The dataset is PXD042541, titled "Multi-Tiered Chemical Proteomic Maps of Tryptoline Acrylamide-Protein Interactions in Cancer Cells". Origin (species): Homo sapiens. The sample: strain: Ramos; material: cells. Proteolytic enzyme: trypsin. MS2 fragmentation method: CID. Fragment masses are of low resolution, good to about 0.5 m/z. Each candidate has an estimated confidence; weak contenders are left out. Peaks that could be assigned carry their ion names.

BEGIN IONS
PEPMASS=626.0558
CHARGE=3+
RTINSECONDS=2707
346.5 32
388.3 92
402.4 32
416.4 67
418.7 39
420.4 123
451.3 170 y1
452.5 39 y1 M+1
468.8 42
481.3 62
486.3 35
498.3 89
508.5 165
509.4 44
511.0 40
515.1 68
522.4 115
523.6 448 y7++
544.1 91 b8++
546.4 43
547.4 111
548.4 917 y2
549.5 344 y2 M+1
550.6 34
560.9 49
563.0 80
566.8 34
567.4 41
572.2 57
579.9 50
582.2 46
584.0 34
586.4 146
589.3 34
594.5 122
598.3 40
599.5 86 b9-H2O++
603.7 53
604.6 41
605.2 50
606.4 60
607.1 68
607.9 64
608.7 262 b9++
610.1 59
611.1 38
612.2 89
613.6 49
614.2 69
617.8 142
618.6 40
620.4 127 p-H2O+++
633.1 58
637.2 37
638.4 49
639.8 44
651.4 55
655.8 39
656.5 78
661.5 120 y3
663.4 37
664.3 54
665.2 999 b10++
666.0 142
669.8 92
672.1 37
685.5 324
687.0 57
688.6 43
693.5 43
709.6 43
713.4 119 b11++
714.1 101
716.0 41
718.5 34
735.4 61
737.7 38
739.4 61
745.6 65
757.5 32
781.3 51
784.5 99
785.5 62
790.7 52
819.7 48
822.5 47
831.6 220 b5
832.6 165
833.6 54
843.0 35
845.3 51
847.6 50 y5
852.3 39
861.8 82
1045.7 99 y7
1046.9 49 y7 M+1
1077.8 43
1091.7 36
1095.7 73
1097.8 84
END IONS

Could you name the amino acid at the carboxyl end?
Lysine, written K.

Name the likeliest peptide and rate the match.
IGDLK(tmtpro)PTGEIPK(tmtpro) (98%)